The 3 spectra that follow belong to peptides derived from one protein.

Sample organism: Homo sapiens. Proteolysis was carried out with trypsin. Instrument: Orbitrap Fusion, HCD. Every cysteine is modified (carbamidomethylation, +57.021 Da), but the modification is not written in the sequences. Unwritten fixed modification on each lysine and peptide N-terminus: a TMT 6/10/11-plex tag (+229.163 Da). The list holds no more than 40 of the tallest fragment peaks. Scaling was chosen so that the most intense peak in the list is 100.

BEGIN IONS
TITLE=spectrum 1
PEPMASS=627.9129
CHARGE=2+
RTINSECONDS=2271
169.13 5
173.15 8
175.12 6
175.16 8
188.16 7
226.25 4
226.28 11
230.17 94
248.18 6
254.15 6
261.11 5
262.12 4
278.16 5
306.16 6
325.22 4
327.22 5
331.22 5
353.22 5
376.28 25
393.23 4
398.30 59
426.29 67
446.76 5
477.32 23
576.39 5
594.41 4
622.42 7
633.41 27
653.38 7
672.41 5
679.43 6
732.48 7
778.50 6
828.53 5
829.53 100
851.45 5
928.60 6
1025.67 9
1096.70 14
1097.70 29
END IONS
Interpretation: PVPVGVTK
Probability correct: 99%
Fragment annotation:
tag ion: 230.17
PVG internal: 254.15
b1+: 327.22
VPVG internal: 353.22
y1+: 376.28
a2+: 398.30
b2+: 426.29
y2+: 477.32
y3+: 576.39
a4+: 594.41
b4+: 622.42
y4+: 633.41
b5+: 679.43
y5+: 732.48
b6+: 778.50
y6+: 829.53
y7+: 928.60

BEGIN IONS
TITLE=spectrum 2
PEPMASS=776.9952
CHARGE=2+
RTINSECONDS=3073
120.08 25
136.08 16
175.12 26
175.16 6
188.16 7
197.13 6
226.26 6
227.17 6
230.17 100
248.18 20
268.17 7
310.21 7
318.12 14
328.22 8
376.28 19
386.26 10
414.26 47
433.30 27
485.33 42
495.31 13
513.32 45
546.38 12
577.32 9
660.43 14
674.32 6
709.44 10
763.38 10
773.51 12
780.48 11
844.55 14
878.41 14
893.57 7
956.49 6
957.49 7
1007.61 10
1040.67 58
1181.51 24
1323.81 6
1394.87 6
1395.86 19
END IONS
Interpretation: PSVPVALNIGK
Probability correct: 99%
Fragment annotation:
VP internal: 197.13
tag ion: 230.17
PVA internal: 268.17
y1+: 376.28
a2+: 386.26
b2+: 414.26
y2+: 433.30
a3+: 485.33
b3-H2O+: 495.31
b3+: 513.32
y3+: 546.38
y4+: 660.43
b5+: 709.44
y5+: 773.51
b6+: 780.48
y6+: 844.55
b7+: 893.57
b8+: 1007.61
y8+: 1040.67

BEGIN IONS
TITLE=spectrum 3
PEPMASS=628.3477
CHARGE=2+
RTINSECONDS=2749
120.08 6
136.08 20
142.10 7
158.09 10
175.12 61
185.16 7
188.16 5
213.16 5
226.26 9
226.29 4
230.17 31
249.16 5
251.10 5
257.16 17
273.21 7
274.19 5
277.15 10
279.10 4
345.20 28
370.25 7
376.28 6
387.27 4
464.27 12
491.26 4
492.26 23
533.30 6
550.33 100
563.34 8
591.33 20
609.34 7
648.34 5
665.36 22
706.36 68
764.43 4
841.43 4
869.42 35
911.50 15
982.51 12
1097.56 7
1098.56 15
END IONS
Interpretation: DFVN[Deamidated]YLVR
Probability correct: 99%
Fragment annotation:
imm. F: 120.08
imm. Y: 136.08
y1-NH3+: 158.09
y1+: 175.12
LV-CO internal: 185.16
LV internal: 213.16
tag ion: 230.17
YL-CO internal: 249.16
N[Deamidated]Y-CO internal: 251.10
y2-NH3+: 257.16
y2+: 274.19
YL internal: 277.15
N[Deamidated]Y internal: 279.10
b1+: 345.20
y3-NH3+: 370.25
y3+: 387.27
a2+: 464.27
b2+: 492.26
y4-NH3+: 533.30
y4+: 550.33
a3+: 563.34
b3+: 591.33
y5-NH3+: 648.34
y5+: 665.36
b4+: 706.36
y6+: 764.43
a5+: 841.43
b5+: 869.42
y7+: 911.50
b6+: 982.51

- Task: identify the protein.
  ATP-dependent RNA helicase A (DHX9, Q08211).

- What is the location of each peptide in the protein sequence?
  DFVNYLVR (64-71), PSVPVALNIGK (304-314), PVPVGVTK (701-708).

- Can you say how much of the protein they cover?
  Coverage by residue: 27 of 1270 (2%).